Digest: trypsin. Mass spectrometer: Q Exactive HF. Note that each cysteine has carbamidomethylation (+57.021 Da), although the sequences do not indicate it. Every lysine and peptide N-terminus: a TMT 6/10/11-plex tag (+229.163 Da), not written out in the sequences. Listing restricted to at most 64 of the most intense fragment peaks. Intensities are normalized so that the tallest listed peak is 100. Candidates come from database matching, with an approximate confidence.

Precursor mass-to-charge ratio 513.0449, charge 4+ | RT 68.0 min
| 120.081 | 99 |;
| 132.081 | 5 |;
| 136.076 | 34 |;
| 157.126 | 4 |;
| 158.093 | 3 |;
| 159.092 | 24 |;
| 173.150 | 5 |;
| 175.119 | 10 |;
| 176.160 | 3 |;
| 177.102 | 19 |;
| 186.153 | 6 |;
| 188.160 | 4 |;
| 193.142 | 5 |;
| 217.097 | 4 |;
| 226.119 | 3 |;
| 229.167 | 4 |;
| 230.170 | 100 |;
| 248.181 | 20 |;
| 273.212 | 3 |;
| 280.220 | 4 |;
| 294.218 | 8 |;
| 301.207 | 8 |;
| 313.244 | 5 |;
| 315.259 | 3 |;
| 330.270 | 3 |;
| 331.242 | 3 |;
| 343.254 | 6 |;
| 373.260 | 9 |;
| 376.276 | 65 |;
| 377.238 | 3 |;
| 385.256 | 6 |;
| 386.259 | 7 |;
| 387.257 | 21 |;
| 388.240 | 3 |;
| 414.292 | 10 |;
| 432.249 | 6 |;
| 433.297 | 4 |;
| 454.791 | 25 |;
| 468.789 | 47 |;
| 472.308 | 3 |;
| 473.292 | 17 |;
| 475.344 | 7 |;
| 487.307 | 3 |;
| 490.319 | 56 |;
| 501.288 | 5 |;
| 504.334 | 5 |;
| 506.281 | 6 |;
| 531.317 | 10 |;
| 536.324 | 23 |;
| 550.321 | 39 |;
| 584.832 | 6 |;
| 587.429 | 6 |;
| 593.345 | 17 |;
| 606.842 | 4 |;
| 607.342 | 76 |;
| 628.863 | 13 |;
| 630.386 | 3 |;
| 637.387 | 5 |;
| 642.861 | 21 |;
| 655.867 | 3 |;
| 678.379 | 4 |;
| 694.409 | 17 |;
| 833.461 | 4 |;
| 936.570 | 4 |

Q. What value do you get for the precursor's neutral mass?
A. Neutral mass: 2048.150 Da; formula: (m/z − 1.00728) × 4.

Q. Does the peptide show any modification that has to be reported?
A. Modifications to report: none.

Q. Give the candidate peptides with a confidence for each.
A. KWYYNAAGFNK
Match confidence: very high

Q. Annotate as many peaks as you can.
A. 230.17 -> tag ion, 120.08 -> F immonium, 607.34 -> b5^2, 376.28 -> y1, 490.32 -> y2, 468.79 -> b3^2, 550.32 -> b4^2, 136.08 -> Y immonium, 159.09 -> W immonium, 387.26 -> b2^2, 642.86 -> b6^2, 694.41 -> y4, 473.29 -> y2-NH3, 294.22 -> b1^2, 587.43 -> b1, 637.39 -> y3, 936.57 -> b3, 678.38 -> b7^2, 472.31 -> y2-H2O

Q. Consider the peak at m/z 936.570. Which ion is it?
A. m/z 936.570 is b3: the first 3 residues (KWY), charge 1+.